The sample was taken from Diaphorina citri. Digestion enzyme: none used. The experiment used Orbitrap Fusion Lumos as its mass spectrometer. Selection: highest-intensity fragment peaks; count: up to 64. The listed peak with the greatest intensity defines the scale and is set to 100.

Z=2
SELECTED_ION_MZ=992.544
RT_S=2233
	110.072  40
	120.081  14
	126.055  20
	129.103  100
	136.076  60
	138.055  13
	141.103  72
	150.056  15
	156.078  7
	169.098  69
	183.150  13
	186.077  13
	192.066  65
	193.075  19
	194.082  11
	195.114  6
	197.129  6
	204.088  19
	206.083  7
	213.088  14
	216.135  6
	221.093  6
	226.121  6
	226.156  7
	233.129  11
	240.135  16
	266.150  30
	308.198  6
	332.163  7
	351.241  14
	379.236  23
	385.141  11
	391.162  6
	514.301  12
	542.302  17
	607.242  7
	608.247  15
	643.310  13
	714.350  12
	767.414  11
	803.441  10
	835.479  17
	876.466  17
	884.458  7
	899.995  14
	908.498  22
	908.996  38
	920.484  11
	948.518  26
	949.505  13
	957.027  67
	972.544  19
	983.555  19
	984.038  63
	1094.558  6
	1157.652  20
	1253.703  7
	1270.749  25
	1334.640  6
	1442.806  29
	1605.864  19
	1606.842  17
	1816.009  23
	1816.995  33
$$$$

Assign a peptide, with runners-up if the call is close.
  APPLYGDLGKHARDLFSK-(amid) [confident]

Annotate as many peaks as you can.
110.072 imm(H)
120.081 imm(F)
129.103 y1-NH3
136.076 imm(Y)
141.103 a2
169.098 b2
195.114 internal PP
216.135 y2-NH3
221.093 internal YG
266.150 b3
308.198 internal PPL
351.241 a4
379.236 b4
542.302 b5
643.310 internal PPLYGD
714.350 b7
803.441 y14^2+
835.479 y7
876.466 b16^2+
884.458 b9
899.995 y16-NH3^2+
908.498 y16^2+
908.996 y16^2+ isotope
948.518 y17-NH3^2+
957.027 y17^2+
972.544 y8
983.555 p-H2O^2+
984.038 p-NH3^2+
1157.652 y10
1253.703 y11-NH3
1270.749 y11
1442.806 y13
1605.864 y14
1816.009 y16